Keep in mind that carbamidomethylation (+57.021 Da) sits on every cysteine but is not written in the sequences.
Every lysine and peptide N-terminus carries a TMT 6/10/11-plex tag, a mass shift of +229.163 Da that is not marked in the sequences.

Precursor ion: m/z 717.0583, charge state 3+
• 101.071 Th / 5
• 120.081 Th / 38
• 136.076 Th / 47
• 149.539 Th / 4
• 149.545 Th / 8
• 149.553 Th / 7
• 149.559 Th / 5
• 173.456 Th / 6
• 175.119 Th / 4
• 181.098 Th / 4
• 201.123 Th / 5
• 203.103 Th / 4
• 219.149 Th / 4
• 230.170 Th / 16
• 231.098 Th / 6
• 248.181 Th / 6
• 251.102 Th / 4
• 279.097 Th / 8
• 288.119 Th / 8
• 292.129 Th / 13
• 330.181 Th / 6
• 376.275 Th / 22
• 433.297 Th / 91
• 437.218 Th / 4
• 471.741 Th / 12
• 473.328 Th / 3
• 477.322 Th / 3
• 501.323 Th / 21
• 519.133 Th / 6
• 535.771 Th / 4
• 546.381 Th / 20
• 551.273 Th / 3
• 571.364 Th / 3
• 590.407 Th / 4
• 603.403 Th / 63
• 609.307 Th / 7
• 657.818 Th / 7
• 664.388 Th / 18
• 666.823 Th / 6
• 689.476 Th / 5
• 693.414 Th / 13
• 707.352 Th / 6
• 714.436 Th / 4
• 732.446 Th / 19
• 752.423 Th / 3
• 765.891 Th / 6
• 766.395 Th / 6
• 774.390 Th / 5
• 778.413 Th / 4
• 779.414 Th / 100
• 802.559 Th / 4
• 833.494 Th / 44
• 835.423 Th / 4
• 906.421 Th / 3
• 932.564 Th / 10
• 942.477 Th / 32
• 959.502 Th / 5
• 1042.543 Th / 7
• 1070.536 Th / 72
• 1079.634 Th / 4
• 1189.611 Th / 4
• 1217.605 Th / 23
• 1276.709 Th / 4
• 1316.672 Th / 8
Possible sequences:
  GTIYDYQFVTEGIGK (prob. 99%)
Modified residues: only the fixed ones
Theoretical neutral mass: 2148.1509 Da
Intensity explained: 80%
Residues whose order the peaks leave open: G1-I3
Fragment assignments: 376.275 = y1+, 433.297 = y2+, 546.381 = y3+, 603.403 = y4+, 732.446 = y5+, 833.494 = y6+, 932.564 = y7+, 1079.634 = y8+, 501.323 = b3+, 664.388 = b4+, 779.414 = b5+, 942.477 = b6+, 1070.536 = b7+, 1217.605 = b8+, 1316.672 = b9+, 714.436 = y5-H2O+, 473.328 = a3+, 1042.543 = a7+, 1189.611 = a8+, 201.123 = int VT, 203.103 = int TE-CO, 231.098 = int TE, 251.102 = int YD-CO, 279.097 = int YD, 288.119 = int TEG, 292.129 = int YQ, 101.071 = immonium Q, 120.081 = immonium F, 136.076 = immonium Y, 230.170 = tag ion

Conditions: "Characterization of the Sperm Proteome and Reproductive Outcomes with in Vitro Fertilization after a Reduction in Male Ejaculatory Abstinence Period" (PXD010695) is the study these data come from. The analysed material came from Homo sapiens. Experimental condition: material: sperm from semen; clinical group: normal. The digestion used trypsin. Spectra were recorded on Orbitrap Fusion using HCD fragmentation.